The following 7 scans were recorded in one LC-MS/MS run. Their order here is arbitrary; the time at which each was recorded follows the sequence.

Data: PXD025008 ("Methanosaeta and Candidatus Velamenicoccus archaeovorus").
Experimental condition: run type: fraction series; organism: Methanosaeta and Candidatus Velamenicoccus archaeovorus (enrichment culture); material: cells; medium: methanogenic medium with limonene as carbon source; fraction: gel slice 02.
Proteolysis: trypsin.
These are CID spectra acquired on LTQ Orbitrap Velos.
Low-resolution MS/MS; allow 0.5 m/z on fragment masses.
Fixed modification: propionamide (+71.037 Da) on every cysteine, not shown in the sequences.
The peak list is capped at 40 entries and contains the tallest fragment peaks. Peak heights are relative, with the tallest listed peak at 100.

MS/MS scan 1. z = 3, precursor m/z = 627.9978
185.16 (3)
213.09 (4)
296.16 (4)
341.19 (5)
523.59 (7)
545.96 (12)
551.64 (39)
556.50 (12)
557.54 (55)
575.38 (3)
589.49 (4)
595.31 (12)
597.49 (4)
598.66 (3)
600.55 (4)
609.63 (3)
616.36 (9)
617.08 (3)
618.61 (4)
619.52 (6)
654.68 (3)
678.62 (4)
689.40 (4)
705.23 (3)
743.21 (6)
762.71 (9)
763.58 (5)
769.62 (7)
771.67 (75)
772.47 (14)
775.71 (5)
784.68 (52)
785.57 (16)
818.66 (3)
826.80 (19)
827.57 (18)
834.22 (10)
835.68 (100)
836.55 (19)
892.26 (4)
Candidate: VLQGERPLANDNTELGR 99%
Annotated peaks:
* 185.16 = a2
* 213.09 = b2
* 341.19 = b3
* 551.64 = y10(2+)
* 557.54 = y15(3+)
* 575.38 = y5
* 595.31 = y16(3+)
* 597.49 = b11(2+)
* 600.55 = y11(2+)
* 678.62 = y12(2+)
* 689.40 = y6
* 743.21 = y13(2+)
* 769.62 = b14(2+)
* 771.67 = y14(2+)
* 826.80 = y15-H2O(2+) or y15-NH3(2+)
* 835.68 = y15(2+)
* 892.26 = y16(2+)
RT (min): 30.9

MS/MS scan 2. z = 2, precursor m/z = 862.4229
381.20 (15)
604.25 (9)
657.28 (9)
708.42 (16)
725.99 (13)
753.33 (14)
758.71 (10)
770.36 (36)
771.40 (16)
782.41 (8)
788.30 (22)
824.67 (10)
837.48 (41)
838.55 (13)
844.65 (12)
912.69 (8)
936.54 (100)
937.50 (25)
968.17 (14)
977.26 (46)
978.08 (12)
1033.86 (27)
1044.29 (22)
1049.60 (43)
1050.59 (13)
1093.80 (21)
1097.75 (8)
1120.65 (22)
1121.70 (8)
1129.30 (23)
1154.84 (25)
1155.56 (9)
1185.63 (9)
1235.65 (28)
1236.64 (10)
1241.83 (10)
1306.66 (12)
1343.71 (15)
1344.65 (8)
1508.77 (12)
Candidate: TNDSADAIVEDLVSFK 99%
Annotated peaks:
* 381.20 = y3
* 604.25 = b6
* 657.28 = b7-H2O
* 708.42 = y6
* 770.36 = b8-H2O
* 771.40 = b8-H2O isotope
* 788.30 = b8
* 837.48 = y7
* 838.55 = y7 isotope
* 936.54 = y8
* 937.50 = y8 isotope
* 1049.60 = y9
* 1050.59 = y9 isotope
* 1120.65 = y10
* 1121.70 = y10 isotope
* 1235.65 = y11
* 1236.64 = y11 isotope
* 1306.66 = y12
* 1343.71 = b13
* 1344.65 = b13 isotope
* 1508.77 = y14
RT (min): 74.5

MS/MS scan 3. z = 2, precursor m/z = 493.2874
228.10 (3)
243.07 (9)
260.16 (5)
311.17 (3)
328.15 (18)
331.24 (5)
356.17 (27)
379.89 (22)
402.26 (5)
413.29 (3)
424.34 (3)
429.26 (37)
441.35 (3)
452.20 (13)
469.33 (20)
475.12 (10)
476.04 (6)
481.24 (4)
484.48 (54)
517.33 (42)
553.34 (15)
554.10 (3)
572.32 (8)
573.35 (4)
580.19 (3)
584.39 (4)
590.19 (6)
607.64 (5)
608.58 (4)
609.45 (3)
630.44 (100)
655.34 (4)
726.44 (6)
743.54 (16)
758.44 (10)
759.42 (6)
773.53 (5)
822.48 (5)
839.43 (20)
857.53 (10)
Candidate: GANLLDAAIK 99%
Annotated peaks:
* 243.07 = b3
* 260.16 = y2
* 328.15 = a4
* 331.24 = y3
* 356.17 = b4
* 402.26 = y4
* 429.26 = y8(2+)
* 441.35 = a5
* 452.20 = b5-NH3
* 469.33 = b5
* 484.48 = precursor-H2O(2+)
* 517.33 = y5
* 584.39 = b6
* 630.44 = y6
* 655.34 = b7
* 743.54 = y7
* 822.48 = b9-NH3
* 839.43 = b9
* 857.53 = y8
RT (min): 42.5

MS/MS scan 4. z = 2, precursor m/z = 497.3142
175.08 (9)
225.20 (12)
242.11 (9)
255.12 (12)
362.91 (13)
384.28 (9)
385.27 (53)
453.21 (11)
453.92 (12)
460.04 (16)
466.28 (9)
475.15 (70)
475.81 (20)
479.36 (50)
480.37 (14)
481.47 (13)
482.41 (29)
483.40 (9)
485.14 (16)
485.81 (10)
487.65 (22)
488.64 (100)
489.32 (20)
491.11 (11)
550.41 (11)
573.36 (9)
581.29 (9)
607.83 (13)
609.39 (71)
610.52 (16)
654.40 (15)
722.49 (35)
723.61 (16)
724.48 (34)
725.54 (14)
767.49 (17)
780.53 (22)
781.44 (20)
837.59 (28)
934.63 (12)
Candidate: RIPLEIPR 99%
Annotated peaks:
* 175.08 = y1
* 362.91 = y6(2+)
* 385.27 = y3
* 488.64 = precursor-H2O(2+)
* 609.39 = b5
* 610.52 = b5 isotope
* 722.49 = b6
* 723.61 = b6 isotope
* 724.48 = y6
* 725.54 = y6 isotope
* 837.59 = y7
RT (min): 35.1

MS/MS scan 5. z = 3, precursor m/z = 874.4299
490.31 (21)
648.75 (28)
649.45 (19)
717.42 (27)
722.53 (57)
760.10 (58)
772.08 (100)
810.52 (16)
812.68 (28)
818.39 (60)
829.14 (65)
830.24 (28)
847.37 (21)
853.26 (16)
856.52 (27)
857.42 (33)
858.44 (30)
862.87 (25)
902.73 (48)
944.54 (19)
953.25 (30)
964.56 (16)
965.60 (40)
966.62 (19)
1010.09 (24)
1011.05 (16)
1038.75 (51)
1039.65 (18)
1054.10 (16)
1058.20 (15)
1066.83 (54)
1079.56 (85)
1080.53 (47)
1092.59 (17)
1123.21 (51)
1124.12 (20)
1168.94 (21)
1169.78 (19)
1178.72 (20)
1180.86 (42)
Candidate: VYFRPETAQGM(ox)FVNFTNILDSR 99%
Annotated peaks:
* 490.31 = y4
* 648.75 = b11(2+)
* 717.42 = y6
* 722.53 = b12(2+)
* 772.08 = b13(2+)
* 818.39 = y7
* 829.14 = b14(2+)
* 902.73 = b15(2+)
* 953.25 = b16(2+)
* 964.56 = b8
* 965.60 = y8
* 966.62 = y8 isotope
* 1010.09 = b17(2+)
* 1066.83 = b18(2+)
* 1079.56 = y9
* 1080.53 = y9 isotope
* 1092.59 = b9
* 1123.21 = b19(2+)
* 1178.72 = y10
* 1180.86 = b20(2+)
RT (min): 69.5

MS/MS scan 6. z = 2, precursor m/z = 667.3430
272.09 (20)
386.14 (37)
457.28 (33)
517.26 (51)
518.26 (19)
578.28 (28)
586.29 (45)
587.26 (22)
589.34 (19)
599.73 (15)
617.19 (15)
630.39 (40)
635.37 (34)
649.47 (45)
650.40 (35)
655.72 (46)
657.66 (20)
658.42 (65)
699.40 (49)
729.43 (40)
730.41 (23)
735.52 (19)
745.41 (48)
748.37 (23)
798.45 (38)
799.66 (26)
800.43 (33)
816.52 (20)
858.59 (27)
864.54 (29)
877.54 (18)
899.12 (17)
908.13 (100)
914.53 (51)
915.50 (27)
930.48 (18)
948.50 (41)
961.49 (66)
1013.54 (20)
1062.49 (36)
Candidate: DGTVYVLEANPR 99%
Annotated peaks:
* 272.09 = y2
* 386.14 = y3
* 457.28 = y4
* 586.29 = y5
* 587.26 = y5 isotope
* 635.37 = b6
* 658.42 = precursor-H2O(2+)
* 699.40 = y6
* 748.37 = b7
* 798.45 = y7
* 877.54 = b8
* 930.48 = b9-H2O
* 948.50 = b9
* 961.49 = y8
* 1062.49 = b10
RT (min): 42.1

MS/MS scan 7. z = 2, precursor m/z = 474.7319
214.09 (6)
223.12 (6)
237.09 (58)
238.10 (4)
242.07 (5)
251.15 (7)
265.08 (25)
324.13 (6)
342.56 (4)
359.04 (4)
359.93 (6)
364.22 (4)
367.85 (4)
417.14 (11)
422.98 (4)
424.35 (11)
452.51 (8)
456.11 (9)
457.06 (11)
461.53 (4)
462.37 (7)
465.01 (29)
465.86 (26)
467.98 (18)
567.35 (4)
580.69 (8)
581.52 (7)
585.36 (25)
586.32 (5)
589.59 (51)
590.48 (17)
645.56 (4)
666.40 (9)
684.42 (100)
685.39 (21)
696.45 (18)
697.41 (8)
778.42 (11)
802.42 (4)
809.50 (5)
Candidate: TYVDWHK 90%
Annotated peaks:
* 237.09 = a2
* 265.08 = b2
* 364.22 = b3
* 424.35 = y6(2+)
* 567.35 = y4-H2O
* 585.36 = y4
* 586.32 = y4 isotope
* 666.40 = y5-H2O
* 684.42 = y5
* 685.39 = y5 isotope
* 802.42 = b6
RT (min): 24.3